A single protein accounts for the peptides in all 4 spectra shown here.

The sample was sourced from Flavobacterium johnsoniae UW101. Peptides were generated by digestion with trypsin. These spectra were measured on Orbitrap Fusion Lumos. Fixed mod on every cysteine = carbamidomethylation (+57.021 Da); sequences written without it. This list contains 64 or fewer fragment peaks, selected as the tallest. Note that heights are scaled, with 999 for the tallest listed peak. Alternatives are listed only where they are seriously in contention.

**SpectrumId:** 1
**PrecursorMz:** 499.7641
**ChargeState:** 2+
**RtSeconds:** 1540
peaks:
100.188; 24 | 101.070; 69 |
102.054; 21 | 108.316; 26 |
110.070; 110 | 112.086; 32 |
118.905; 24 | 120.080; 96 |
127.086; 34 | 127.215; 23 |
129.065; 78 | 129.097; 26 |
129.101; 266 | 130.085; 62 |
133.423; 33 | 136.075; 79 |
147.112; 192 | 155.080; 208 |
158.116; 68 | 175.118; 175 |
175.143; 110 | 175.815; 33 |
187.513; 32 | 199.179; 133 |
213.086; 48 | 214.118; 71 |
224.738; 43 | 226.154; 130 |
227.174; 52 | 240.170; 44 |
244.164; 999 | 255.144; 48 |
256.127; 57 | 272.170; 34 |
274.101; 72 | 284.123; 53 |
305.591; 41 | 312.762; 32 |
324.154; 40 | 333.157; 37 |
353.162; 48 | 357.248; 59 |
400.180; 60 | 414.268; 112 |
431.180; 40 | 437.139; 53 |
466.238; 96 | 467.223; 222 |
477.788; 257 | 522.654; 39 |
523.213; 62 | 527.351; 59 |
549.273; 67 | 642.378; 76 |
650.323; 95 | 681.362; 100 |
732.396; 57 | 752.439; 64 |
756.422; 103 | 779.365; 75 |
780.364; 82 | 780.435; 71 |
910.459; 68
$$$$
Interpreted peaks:
- y1, 147.112
- y2, 244.164
- y3, 357.248
- y4, 414.268
- y5, 527.351
- y6, 642.378
- y7, 756.422
- b2, 129.065
- y1-H2O, 129.101
- y1-NH3, 130.085
- y2-H2O, 226.154
- y9-NH3, 910.459
- a2, 101.070
- int(NDLG), 400.180
Putative peptide: AGNNDLGIPK
Match confidence: 0.99

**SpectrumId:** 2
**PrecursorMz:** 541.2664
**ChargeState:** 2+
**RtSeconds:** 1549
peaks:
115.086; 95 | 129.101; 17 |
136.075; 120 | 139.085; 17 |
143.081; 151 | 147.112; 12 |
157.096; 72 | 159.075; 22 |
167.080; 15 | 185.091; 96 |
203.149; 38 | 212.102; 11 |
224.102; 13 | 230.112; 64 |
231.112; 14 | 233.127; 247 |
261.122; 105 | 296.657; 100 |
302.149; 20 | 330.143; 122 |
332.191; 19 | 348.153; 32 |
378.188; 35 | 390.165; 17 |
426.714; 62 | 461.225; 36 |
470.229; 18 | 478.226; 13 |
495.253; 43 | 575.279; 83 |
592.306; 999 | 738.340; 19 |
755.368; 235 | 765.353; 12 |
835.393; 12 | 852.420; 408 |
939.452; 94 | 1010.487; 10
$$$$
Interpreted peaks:
- y1, 203.149
- y2, 332.191
- y3, 495.253
- y4, 592.306
- y4 2+, 296.657
- y5, 755.368
- y5 2+, 378.188
- y6, 852.420
- y6 2+, 426.714
- y7, 939.452
- y7 2+, 470.229
- y8, 1010.487
- b2, 143.081
- b3, 230.112
- y3-NH3, 478.226
- y4-NH3, 575.279
- y5-NH3, 738.340
- y6-NH3, 835.393
- y7-H2O 2+, 461.225
- b3-H2O, 212.102
- a2, 115.086
- int(SP-CO), 157.096
- int(AS), 159.075
- int(SP-H2O), 167.080
- int(SP), 185.091
- int(PY-CO), 233.127
- int(PY), 261.122
- int(SPY-H2O), 330.143
- int(SPY), 348.153
- int(PYE), 390.165
- imm. Y, 136.075
Putative peptide: AASPYPYER[Dimethyl]
Match confidence: 0.90

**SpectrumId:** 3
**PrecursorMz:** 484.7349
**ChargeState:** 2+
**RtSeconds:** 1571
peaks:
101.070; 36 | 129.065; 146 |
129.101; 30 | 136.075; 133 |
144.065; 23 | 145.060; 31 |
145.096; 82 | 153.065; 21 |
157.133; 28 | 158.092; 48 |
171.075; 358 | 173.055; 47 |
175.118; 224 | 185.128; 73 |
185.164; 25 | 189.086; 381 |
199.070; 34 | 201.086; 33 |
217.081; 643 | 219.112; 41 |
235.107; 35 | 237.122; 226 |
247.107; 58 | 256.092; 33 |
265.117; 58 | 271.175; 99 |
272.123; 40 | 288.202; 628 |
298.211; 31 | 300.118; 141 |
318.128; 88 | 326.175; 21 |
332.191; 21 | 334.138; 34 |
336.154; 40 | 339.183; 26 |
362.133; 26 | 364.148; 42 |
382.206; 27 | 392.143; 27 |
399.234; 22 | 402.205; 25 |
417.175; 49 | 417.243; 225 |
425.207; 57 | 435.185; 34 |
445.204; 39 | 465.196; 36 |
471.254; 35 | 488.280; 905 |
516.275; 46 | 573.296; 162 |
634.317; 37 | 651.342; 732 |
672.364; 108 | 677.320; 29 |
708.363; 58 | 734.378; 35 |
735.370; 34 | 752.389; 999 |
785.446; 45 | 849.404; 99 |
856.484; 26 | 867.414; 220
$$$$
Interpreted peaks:
- y1, 175.118
- y2, 288.202
- y3, 417.243
- y4, 488.280
- y5, 651.342
- y5 2+, 326.175
- y6, 752.389
- y7, 867.414
- b2, 217.081
- b3, 318.128
- y1-NH3, 158.092
- y2-NH3, 271.175
- y3-H2O, 399.234
- y4-NH3, 471.254
- y5-NH3, 634.317
- y6-H2O, 734.378
- y6-NH3, 735.370
- y7-H2O, 849.404
- y7-H2O 2+, 425.207
- b2-H2O, 199.070
- b3-H2O, 300.118
- a2, 189.086
- int(AE), 201.086
- int(YA), 235.107
- int(TY-CO), 237.122
- int(TY-H2O), 247.107
- int(TY), 265.117
- int(TYA), 336.154
- int(YAE), 364.148
- int(TYAE), 465.196
- imm. Y, 136.075
Putative peptide: TDTYAEIR
Match confidence: 0.99

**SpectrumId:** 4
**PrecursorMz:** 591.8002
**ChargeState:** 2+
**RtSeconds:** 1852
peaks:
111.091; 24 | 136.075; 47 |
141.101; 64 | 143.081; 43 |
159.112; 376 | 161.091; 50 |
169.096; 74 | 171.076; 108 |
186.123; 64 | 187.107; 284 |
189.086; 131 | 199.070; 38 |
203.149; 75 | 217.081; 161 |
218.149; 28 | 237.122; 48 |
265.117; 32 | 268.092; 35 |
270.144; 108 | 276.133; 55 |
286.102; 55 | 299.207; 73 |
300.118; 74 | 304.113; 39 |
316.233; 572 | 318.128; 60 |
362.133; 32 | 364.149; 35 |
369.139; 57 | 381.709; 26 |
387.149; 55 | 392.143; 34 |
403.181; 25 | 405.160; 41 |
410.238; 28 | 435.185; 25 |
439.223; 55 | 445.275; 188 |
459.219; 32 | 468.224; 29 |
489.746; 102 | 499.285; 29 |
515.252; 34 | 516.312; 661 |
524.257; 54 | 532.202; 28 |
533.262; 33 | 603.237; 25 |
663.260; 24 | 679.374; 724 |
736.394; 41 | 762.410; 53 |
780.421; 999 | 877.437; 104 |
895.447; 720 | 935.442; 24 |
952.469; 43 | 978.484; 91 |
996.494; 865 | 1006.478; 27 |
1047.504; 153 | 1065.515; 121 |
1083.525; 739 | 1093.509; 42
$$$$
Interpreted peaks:
- y1, 203.149
- y2, 316.233
- y3, 445.275
- y4, 516.312
- y5, 679.374
- y6, 780.421
- y7, 895.447
- y8, 996.494
- y9, 1083.525
- b2, 187.107
- b4, 403.181
- y1-NH3, 186.123
- y2-NH3, 299.207
- y4-NH3, 499.285
- y6-H2O, 762.410
- y6-H2O 2+, 381.709
- y7-H2O, 877.437
- y7-H2O 2+, 439.223
- y8-H2O, 978.484
- y8-H2O 2+, 489.746
- y9-H2O, 1065.515
- y9-H2O 2+, 533.262
- b2-H2O, 169.096
- b3-H2O, 270.144
- a2, 159.112
- int(ST-CO), 161.091
- int(ST-H2O), 171.076
- int(ST), 189.086
- int(TD-H2O), 199.070
- int(TD), 217.081
- int(TY-CO), 237.122
- int(TY), 265.117
- int(STD-H2O), 286.102
- int(TDT-H2O), 300.118
- int(STD), 304.113
- int(TDT), 318.128
- int(YAE), 364.149
- int(STDT), 405.160
- imm. Y, 136.075
Putative peptide: VSTDTYAEIR[Dimethyl]
Match confidence: 0.90

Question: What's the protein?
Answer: SusC-like TonB-dependent receptor (Fjoh_0403, A5FMY7).

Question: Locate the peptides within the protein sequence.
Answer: VSTDTYAEIR (521-530), TDTYAEIR (523-530), AASPYPYER (619-627), AGNNDLGIPK (944-953).

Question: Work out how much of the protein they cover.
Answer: 29 of 1083 residues covered (3%).